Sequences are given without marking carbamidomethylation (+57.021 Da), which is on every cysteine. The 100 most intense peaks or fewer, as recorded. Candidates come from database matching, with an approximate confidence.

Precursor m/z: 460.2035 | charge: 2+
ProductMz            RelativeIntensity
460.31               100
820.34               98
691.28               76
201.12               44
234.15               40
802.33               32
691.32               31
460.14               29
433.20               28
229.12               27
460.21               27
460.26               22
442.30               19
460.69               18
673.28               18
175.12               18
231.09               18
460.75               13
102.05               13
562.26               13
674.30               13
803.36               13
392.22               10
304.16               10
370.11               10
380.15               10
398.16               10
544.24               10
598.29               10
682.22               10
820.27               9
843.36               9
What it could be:
1. VEEEEER	secure, 99%
Modified residues: none
Chemical formula: C36H58N10O18
Theoretical neutral mass: 918.3931 Da
Precursor mass error: -0.7 ppm
Neutral mass: 918.392 Da
Order taken from the database: E6-R7
Peak labels: 304.16 (y2); 433.20 (y3); 562.26 (y4); 691.28 (y5); 820.34 (y6); 229.12 (b2); 544.24 (y4-H2O); 673.28 (y5-H2O); 802.33 (y6-H2O); 201.12 (a2); 460.21 (precursor++)

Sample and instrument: The sample comes from Mus musculus. Sample details: strain: C57BL/6J; material: periodontal ligament, mesial side (compression); treatment: orthodontic tooth movement (Ni-Ti coil spring, 25 gf); time: 14 days. The digesting enzyme was trypsin. MS instrument: TripleTOF 5600.